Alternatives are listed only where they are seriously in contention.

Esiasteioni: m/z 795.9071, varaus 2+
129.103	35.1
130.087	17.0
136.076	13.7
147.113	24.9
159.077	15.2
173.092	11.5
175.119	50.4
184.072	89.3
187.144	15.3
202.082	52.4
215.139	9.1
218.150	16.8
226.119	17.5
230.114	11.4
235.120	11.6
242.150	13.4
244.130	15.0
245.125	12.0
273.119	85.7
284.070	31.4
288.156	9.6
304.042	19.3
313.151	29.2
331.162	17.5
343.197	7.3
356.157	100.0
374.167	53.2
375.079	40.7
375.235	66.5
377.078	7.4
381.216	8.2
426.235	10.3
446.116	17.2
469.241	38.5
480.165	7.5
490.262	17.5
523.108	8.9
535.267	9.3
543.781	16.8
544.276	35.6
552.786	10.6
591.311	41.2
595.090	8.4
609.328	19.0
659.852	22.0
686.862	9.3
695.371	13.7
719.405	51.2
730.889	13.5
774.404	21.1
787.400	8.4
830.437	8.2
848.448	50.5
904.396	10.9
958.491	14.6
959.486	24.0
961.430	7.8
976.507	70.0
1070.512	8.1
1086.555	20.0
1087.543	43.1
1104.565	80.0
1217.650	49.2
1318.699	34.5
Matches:
1. [Carbamyl]-SAATLQQEKTDTVR	99%
Modifications: carbamylation on the N-terminus
Elemental formula: C64H111N21O26
Calculated mass: 1589.8009 Da
Precursor mass error: -0.8 ppm
Bonds covered: 12 of 13
Source protein: Fibulin-1 (FBLN1, P23142)
Precursor neutral mass: 1589.800 Da
Matched peaks: int(AT) (173.092) | y1 (175.119) | b2-18 (184.072) | int(TL-28) (187.144) | b2 (202.082) | int(TL) (215.139) | int(AAT-18) (226.119) | int(LQ) (242.150) | int(AAT) (244.130) | a3 (245.125) | b3 (273.119) | int(TLQ) (343.197) | b4-18 (356.157) | b4 (374.167) | y3 (375.235) | b5-18 (469.241) | y4 (490.262) | y9-18^2 (543.781) | y9-17^2 (544.276) | y9^2 (552.786) | y5 (591.311) | y10^2 (609.328) | y11^2 (659.852) | y12-17^2 (686.862) | y12^2 (695.371) | y6 (719.405) | y13^2 (730.889) | precursor-17^2 (787.400) | y7-18 (830.437) | y7 (848.448) | y8-18 (958.491) | y8-17 (959.486) | y8 (976.507) | y9-18 (1086.555) | y9-17 (1087.543) | y9 (1104.565) | y10 (1217.650) | y11 (1318.699)

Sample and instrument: Sample: Homo sapiens. Conditions of this sample: material: lung tissue; clinical group: lung squamous cell carcinoma tumor; method: label-free LC-MS/MS, Q Exactive, basic reversed-phase fractionation; fraction: bRPLC fraction 11. Digested with trypsin. Fragment ions were generated by HCD.